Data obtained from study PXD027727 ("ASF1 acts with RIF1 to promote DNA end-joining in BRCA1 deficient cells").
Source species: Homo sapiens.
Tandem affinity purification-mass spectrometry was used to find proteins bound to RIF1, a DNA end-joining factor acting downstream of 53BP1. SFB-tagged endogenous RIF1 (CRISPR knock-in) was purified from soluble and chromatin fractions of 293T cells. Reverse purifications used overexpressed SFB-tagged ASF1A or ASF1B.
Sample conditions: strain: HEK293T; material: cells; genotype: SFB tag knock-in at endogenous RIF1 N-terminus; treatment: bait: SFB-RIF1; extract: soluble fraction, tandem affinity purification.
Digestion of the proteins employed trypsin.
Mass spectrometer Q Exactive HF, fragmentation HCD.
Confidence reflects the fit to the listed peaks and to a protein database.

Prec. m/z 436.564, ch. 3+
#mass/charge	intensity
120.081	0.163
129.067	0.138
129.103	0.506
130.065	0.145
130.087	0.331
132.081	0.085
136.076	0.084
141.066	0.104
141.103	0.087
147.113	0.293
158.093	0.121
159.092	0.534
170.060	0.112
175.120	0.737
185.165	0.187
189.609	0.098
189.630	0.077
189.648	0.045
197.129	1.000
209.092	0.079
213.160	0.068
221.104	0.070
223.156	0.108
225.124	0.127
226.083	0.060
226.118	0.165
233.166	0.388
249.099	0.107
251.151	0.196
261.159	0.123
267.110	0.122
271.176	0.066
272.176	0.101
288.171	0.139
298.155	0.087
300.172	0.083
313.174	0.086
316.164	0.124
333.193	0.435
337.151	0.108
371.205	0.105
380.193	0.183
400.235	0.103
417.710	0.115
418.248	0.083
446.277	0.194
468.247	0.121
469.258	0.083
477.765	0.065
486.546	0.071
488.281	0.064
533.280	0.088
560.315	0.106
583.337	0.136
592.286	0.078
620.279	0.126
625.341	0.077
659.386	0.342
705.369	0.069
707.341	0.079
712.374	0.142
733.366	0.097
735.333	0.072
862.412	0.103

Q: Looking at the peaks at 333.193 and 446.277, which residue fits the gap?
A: Here the gap is 113.084, a match for leucine or isoleucine (L/I) with its residue mass of 113.084.

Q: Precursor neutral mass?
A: Multiplying (m/z − 1.00728) by 3 gives a neutral mass of 1306.670 Da.

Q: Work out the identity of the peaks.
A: 147.113 is y1 +K | 333.193 is y2 +W | 446.277 is y3 +L | 583.337 is y4 +H | 712.374 is y5 +E | 477.765 is y7^2+ +NK | 225.124 is b2 +[-17.0265]-QL | 862.412 is b7 | 129.103 is y1-H2O | 130.087 is y1-NH3 | 316.164 is y2-NH3 | 533.280 is y8-H2O^2+ | 707.341 is b6-H2O | 197.129 is a2 | 380.193 is int(EHL) | 159.092 is Imm-W

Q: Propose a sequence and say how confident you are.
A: [-17.0265]-QLENKEHLWK (confidence 0.99)